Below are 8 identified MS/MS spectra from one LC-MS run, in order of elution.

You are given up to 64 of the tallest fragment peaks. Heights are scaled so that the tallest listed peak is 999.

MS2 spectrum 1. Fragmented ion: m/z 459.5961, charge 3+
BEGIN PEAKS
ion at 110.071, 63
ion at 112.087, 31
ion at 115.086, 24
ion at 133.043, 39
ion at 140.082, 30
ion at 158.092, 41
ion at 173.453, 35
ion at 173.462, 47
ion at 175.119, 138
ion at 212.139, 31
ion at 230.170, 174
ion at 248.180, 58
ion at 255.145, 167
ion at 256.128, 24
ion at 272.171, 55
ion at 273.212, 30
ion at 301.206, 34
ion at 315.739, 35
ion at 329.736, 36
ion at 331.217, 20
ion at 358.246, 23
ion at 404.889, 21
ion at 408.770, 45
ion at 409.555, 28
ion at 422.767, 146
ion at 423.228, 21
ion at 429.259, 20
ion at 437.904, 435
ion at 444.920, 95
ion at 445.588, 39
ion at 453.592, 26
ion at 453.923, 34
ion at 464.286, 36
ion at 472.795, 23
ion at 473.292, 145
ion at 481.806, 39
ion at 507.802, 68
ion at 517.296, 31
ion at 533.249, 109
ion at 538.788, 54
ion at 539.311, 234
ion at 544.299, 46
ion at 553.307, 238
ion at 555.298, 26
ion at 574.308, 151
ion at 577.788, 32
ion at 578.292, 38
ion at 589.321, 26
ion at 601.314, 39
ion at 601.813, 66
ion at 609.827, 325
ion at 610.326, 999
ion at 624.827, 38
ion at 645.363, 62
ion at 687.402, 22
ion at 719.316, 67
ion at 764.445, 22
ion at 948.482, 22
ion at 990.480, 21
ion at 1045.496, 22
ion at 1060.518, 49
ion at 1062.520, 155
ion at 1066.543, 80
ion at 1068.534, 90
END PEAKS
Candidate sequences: {"(tmt)-AK(tmt)GETC(cam)PR": 0.99}
Modified residues: a TMT 6/10/11-plex tag on the N-terminus, a TMT 6/10/11-plex tag on K2 and carbamidomethylation on C6; Formula: C52[13C]8H103N15[15N]2O17S; Calculated mass: 1375.7648 Da
Peak assignments: b(6)++ 553.307 | cleaved tag 230.170 | y(2)-NH3 255.145 | b(4)++ 422.767 | b(5)++ 473.292 | y(1) 175.119 | y(4) 533.249 | y(6) 719.316 | y(2) 272.171 | y(7)++ 538.788 | b(6)-H2O++ 544.299 | y(1)-NH3 158.092 | immonium C(cam) 133.043 | b(2)++ 329.736 | b(5)-H2O++ 464.286 | b(1) 301.206 | precursor-NH3+++ 453.923 | immonium R-NH3 112.087 | a(1) 273.212 | precursor-H2O+++ 453.592 | b(3)++ 358.246

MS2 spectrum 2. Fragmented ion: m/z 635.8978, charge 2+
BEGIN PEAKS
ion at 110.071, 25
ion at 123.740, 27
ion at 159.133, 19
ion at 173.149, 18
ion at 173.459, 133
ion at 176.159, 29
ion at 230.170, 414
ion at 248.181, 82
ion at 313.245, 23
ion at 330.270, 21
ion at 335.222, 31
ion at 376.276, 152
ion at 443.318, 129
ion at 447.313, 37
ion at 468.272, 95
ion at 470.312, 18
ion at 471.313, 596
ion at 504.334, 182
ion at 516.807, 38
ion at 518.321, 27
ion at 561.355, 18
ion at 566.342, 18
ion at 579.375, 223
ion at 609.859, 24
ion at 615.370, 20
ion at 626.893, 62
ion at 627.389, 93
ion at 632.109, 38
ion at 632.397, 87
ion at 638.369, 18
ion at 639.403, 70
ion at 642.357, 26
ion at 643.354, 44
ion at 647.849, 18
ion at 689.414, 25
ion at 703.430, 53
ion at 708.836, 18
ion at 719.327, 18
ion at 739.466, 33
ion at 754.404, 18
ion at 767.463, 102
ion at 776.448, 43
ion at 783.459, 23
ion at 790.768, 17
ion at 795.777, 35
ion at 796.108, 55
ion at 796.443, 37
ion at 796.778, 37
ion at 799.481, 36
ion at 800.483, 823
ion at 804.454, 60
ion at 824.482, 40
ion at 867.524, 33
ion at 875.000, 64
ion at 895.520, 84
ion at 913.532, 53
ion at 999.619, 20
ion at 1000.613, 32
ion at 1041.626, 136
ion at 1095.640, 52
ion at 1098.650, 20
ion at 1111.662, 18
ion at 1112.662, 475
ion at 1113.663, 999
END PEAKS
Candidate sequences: {"(ac)-AK(tmt)PAQGAK(tmt)": 0.99}
Modified residues: acetylation on the N-terminus, a TMT 6/10/11-plex tag on K2 and a TMT 6/10/11-plex tag on K8; Formula: C51[13C]8H101N13[15N]2O15; Calculated mass: 1269.7811 Da
Peak assignments: y(6) 800.483 | b(2) 471.313 | cleaved tag 230.170 | y(7)++ 579.375 | y(3) 504.334 | y(1) 376.276 | a(2) 443.318 | b(5) 767.463 | precursor-NH3++ 627.389 | y(4) 632.397 | b(7) 895.520 | b(4) 639.403 | precursor-H2O++ 626.893 | y(5) 703.430 | b(6) 824.482 | y(2) 447.313 | a(5) 739.466 | a(7) 867.524 | y(6)-NH3 783.459 | y(4)-NH3 615.370

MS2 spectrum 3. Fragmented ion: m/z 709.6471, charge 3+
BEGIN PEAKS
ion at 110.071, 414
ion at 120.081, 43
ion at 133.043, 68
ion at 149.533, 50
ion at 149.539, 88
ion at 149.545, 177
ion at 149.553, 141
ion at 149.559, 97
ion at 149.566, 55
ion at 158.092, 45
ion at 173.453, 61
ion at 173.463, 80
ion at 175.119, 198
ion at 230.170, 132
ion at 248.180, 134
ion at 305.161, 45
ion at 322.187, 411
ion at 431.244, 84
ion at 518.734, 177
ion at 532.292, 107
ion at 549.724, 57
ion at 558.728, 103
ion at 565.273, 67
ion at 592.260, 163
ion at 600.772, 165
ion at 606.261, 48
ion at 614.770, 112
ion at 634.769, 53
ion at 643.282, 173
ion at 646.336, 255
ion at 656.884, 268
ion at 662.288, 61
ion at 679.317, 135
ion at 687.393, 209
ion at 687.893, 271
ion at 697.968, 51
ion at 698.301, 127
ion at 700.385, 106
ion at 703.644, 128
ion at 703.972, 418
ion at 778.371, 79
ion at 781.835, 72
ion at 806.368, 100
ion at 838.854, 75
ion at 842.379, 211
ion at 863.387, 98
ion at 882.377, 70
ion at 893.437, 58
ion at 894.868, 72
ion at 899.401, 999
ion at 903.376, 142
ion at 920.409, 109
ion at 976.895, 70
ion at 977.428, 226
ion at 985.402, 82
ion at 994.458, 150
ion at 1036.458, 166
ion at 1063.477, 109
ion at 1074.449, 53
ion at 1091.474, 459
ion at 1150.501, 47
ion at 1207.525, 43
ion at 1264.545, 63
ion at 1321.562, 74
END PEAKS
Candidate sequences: {"(tmt)-SNTNC(cam)GGGNHGYNNEFR": 0.99}
Modified residues: a TMT 6/10/11-plex tag on the N-terminus and carbamidomethylation on C5; Formula: C83[13C]4H128N29[15N]O31S; Calculated mass: 2125.9187 Da
Peak assignments: y(7) 899.401 | b(9) 1091.474 | precursor-NH3+++ 703.972 | immonium H 110.071 | y(2) 322.187 | b(4) 646.336 | b(8) 977.428 | y(6) 842.379 | y(1) 175.119 | y(8)++ 518.734 | b(11)++ 643.282 | y(8) 1036.458 | b(15)++ 903.376 | y(5) 679.317 | cleaved tag 230.170 | precursor-H2O+++ 703.644 | b(10)++ 614.770 | b(7) 920.409 | a(9) 1063.477 | b(3) 532.292 | b(5) 806.368 | b(6) 863.387 | b(2) 431.244 | a(5) 778.371 | b(14)++ 838.854 | y(12) 1321.562 | b(15)-NH3++ 894.868 | b(13)++ 781.835 | y(7)-NH3 882.377 | immonium C(cam) 133.043 | y(4) 565.273 | y(11) 1264.545 | y(5)-NH3 662.288 | b(11)-NH3++ 634.769 | b(9)-NH3 1074.449 | b(10)-NH3++ 606.261 | y(9) 1150.501 | y(2)-NH3 305.161 | y(1)-NH3 158.092 | immonium F 120.081 | y(10) 1207.525

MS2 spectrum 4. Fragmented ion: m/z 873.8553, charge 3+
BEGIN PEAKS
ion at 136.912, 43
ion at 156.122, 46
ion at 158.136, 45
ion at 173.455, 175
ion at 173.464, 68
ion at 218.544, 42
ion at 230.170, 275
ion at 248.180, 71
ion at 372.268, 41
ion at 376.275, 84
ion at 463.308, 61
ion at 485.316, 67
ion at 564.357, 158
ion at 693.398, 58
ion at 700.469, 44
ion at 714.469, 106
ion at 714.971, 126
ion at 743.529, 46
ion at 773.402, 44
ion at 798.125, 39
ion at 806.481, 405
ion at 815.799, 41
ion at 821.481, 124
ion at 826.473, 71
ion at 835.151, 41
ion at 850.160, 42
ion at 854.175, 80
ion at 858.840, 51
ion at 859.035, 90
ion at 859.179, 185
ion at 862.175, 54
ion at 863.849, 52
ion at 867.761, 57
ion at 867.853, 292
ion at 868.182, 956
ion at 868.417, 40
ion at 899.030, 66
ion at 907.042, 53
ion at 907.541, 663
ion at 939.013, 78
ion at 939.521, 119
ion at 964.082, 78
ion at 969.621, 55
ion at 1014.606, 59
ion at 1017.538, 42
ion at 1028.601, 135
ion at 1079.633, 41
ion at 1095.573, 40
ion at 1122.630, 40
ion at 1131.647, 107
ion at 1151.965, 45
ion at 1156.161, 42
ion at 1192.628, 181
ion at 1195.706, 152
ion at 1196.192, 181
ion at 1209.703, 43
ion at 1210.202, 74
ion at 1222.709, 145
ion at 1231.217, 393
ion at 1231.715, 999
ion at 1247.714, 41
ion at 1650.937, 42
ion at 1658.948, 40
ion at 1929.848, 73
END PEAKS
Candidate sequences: {"(tmt)-K(tmt)RPETK(tmt)PSSDLETSK(tmt)": 0.99}
Modified residues: a TMT 6/10/11-plex tag on the N-terminus, a TMT 6/10/11-plex tag on K1, a TMT 6/10/11-plex tag on K6 and a TMT 6/10/11-plex tag on K15; Formula: C103[13C]16H203N25[15N]4O35; Calculated mass: 2618.5415 Da
Peak assignments: precursor-NH3+++ 868.182 | b(10)++ 907.541 | y(5) 806.481 | precursor-H2O+++ 867.853 | cleaved tag 230.170 | y(9) 1192.628 | y(3) 564.357 | b(12)++ 1028.601 | b(6)++ M+1 714.971 | y(13)++ M+1 939.521 | b(6)++ 714.469 | y(1) 376.275 | y(13)++ 939.013 | b(11)++ 964.082 | b(4)++ 485.316 | b(10)-NH3++ 899.030 | y(2) 463.308 | y(4) 693.398 | b(4) 969.621 | b(2) 743.529 | y(11) 1650.937 | b(2)++ 372.268 | y(8) 1095.573

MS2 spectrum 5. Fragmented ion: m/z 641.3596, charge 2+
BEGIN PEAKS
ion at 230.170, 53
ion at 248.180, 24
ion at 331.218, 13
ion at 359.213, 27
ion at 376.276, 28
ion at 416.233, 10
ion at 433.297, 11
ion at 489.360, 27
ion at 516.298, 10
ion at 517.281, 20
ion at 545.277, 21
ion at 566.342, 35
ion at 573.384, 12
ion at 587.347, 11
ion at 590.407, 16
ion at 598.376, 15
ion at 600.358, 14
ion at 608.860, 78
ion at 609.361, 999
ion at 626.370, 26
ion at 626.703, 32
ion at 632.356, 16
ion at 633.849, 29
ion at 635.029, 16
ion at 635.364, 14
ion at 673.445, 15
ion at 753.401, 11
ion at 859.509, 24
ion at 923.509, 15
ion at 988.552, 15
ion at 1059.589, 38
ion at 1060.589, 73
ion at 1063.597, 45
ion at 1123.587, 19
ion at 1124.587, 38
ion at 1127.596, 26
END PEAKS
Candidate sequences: {"(tmt)-EGEM(ox)TLK(tmt)": 0.90}
Modified residues: a TMT 6/10/11-plex tag on the N-terminus, oxidation on M4 and a TMT 6/10/11-plex tag on K7; Formula: C49[13C]8H98N10[15N]2O18S; Calculated mass: 1280.7052 Da
Peak assignments: precursor-CH4SO++ 609.361 | cleaved tag 230.170 | y(1) 376.276 | b(1) 359.213 | y(2) 489.360 | y(6)-CH4SO 859.509 | b(3) 545.277 | a(3) 517.281 | precursor-H2O++ 632.356 | y(3) 590.407 | y(6) 923.509 | y(4)-CH4SO 673.445 | a(1) 331.218 | y(3)-NH3 573.384 | b(2) 416.233

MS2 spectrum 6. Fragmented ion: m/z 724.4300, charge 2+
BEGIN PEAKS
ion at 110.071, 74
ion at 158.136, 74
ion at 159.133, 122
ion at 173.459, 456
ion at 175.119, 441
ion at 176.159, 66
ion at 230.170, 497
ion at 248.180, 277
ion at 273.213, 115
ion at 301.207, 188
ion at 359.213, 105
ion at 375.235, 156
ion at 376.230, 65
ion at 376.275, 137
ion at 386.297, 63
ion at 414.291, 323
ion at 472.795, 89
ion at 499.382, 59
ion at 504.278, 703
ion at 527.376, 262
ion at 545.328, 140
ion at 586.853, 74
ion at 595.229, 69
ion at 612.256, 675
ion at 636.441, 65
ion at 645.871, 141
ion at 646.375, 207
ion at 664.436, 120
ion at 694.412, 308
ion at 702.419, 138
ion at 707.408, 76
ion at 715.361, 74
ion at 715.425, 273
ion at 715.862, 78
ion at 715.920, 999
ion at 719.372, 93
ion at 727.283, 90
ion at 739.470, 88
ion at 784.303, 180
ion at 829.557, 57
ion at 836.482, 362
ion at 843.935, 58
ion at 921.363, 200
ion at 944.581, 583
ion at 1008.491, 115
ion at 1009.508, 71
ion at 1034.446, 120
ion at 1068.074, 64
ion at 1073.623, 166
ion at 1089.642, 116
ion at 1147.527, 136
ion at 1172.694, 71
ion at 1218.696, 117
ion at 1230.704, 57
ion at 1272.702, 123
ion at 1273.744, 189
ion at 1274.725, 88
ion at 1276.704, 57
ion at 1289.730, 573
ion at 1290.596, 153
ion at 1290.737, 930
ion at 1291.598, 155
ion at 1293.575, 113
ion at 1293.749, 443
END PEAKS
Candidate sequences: {"(tmt)-ELK(tmt)DEVTR": 0.99}
Modified residues: a TMT 6/10/11-plex tag on the N-terminus and a TMT 6/10/11-plex tag on K3; Formula: C57[13C]8H112N14[15N]2O20; Calculated mass: 1446.8448 Da
Peak assignments: precursor-NH3++ 715.920 | y(4) 504.278 | b(4) 944.581 | cleaved tag 230.170 | y(1) 175.119 | precursor-H2O++ 715.425 | b(7) 1273.744 | b(5) 1073.623 | y(3) 375.235 | y(7)++ 545.328 | y(7) 1089.642 | b(1) 359.213 | b(4)++ 472.795 | b(6)++ 586.853 | b(6) 1172.694 | b(3) 829.557

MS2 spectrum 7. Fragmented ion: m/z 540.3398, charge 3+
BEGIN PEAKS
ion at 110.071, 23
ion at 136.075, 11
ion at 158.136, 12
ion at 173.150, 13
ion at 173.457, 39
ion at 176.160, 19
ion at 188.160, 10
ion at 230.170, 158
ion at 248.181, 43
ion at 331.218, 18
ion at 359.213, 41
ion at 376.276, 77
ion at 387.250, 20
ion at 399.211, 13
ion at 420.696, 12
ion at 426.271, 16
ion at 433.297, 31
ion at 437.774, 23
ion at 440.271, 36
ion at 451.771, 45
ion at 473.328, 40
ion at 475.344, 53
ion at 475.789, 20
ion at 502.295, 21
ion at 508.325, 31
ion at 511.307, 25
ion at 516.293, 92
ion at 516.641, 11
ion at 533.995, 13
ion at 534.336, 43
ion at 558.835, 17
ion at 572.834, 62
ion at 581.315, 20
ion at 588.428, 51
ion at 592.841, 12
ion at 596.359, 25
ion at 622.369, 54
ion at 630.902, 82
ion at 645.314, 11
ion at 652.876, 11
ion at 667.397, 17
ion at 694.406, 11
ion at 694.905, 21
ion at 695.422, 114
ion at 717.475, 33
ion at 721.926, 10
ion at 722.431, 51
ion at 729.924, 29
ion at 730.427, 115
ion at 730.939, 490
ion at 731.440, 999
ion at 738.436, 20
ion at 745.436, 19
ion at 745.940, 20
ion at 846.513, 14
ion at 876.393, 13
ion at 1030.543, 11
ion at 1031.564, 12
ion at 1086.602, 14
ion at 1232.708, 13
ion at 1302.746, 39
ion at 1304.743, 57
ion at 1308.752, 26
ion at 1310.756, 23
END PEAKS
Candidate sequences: {"(tmt)-EGK(tmt)EEIVK(tmt)": 0.99}
Modified residues: a TMT 6/10/11-plex tag on the N-terminus, a TMT 6/10/11-plex tag on K3 and a TMT 6/10/11-plex tag on K8; Formula: C64[13C]12H130N13[15N]3O21; Calculated mass: 1617.9910 Da
Peak assignments: cleaved tag 230.170 | b(5)++ 516.293 | y(7)++ 630.902 | y(1) 376.276 | b(6)++ 572.834 | b(7)++ 622.369 | y(2) 475.344 | y(3) 588.428 | b(4)++ 451.771 | precursor-H2O+++ 534.336 | b(1) 359.213 | y(4) 717.475 | b(3)++ 387.250 | a(1) 331.218 | y(5) 846.513

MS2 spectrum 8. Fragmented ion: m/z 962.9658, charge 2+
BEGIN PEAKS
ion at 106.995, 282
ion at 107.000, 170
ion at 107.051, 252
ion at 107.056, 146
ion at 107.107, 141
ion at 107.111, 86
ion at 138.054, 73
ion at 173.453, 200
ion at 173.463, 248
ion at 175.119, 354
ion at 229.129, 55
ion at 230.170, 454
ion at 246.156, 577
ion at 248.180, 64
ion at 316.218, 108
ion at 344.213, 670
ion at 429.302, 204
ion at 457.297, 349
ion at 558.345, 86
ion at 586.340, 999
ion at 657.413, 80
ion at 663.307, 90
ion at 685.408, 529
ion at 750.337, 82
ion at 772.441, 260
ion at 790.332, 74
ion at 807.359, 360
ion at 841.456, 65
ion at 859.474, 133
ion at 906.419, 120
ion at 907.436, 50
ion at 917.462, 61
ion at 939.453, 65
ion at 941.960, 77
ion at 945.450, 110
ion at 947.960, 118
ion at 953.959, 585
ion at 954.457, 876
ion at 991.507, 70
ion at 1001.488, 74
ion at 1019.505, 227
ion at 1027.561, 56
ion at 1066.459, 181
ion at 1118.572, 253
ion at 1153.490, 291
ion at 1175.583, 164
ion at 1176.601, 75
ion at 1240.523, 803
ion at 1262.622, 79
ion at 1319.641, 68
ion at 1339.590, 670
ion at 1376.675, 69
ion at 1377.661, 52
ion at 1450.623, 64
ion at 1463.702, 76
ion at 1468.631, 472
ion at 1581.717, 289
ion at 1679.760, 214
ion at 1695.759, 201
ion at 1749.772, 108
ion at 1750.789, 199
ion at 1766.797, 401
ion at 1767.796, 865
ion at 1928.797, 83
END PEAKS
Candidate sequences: {"(tmt)-NLEVSSC(cam)VGSGGSSEAR": 0.99}
Modified residues: a TMT 6/10/11-plex tag on the N-terminus and carbamidomethylation on C7; Formula: C73[13C]4H130N23[15N]O31S; Calculated mass: 1923.9159 Da
Peak assignments: b(3) 586.340 | precursor-NH3++ 954.457 | y(13) 1240.523 | b(1) 344.213 | y(14) 1339.590 | precursor-H2O++ 953.959 | y(2) 246.156 | b(4) 685.408 | y(15) 1468.631 | cleaved tag 230.170 | y(9) 807.359 | y(1) 175.119 | b(2) 457.297 | y(12) 1153.490 | y(16) 1581.717 | b(5) 772.441 | b(8) 1118.572 | b(7) 1019.505 | b(15) 1679.760 | a(2) 429.302 | y(11) 1066.459 | b(9) 1175.583 | b(6) 859.474 | y(10) 906.419 | a(1) 316.218 | y(7) 663.307 | a(3) 558.345 | y(8) 750.337 | a(4) 657.413 | b(10) 1262.622 | b(13) 1463.702 | y(9)-NH3 790.332 | b(7)-H2O 1001.488 | a(7) 991.507 | b(12) 1376.675 | b(11) 1319.641 | b(6)-H2O 841.456 | y(15)-H2O 1450.623 | y(2)-NH3 229.129

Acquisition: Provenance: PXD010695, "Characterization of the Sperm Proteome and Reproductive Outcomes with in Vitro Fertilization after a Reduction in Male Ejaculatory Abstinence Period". The sample originates from Homo sapiens. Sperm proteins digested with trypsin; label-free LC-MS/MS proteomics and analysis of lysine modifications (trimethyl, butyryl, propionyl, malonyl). Experimental condition: material: sperm from semen; clinical group: normal. Digestion of the proteins employed trypsin. These are HCD spectra acquired on Orbitrap Fusion.